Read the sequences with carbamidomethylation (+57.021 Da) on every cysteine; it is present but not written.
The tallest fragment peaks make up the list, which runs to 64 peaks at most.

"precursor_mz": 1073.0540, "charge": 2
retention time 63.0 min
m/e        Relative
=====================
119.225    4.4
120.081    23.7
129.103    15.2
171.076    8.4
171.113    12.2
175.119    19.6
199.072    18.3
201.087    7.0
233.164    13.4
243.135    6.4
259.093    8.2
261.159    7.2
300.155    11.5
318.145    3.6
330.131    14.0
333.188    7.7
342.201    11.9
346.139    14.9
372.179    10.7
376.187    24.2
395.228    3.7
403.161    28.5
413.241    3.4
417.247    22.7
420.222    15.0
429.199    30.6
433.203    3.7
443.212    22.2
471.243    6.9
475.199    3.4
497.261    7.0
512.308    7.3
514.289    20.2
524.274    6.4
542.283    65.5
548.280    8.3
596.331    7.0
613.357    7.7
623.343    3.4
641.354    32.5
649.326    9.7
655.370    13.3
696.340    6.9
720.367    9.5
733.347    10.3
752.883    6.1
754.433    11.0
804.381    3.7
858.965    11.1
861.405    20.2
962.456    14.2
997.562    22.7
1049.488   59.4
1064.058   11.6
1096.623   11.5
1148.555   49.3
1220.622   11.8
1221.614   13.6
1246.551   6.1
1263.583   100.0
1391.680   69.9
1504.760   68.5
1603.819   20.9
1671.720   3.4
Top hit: VAEELVLKDVSTGASNDLER, 99%
Mods: none | Calculated monoisotopic mass: 2144.0961 Da | Precursor error: -1.2 ppm | Explained intensity: 74% | Cleavages seen: 15 of 19 | From protein: ATP-dependent zinc metalloprotease FtsH (ftsH2, Q181G0) | Order not shown by the fragments: V1-A2, S15-D17, L18-E19
Fragment ions:
* 171.113 = b2
* 175.119 = y1
* 201.087 = int(AE)
* 243.135 = int(EL)
* 259.093 = int(EE)
* 300.155 = b3
* 330.131 = int(AEE)
* 342.201 = int(ELV)
* 372.179 = int(EEL)
* 417.247 = y3
* 429.199 = b4
* 443.212 = int(AEEL)
* 471.243 = int(EELV)
* 514.289 = a5
* 524.274 = b5-H2O
* 542.283 = b5
* 613.357 = a6
* 623.343 = b6-H2O
* 641.354 = b6
* 696.340 = y13^2+
* 733.347 = y6
* 752.883 = y14^2+
* 754.433 = b7
* 804.381 = y7
* 858.965 = y16^2+
* 861.405 = y8
* 962.456 = y9
* 997.562 = b9
* 1049.488 = y10
* 1064.058 = precursor-H2O^2+
* 1096.623 = b10
* 1148.555 = y11
* 1246.551 = y12-NH3
* 1263.583 = y12
* 1391.680 = y13
* 1504.760 = y14
* 1603.819 = y15

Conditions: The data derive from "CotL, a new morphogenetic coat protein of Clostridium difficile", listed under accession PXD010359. organism=Clostridioides difficile 630. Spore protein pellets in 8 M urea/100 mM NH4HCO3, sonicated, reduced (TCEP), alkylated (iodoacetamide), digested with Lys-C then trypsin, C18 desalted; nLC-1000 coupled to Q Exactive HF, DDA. The protease used was trypsin. Acquired on Q Exactive HF with HCD.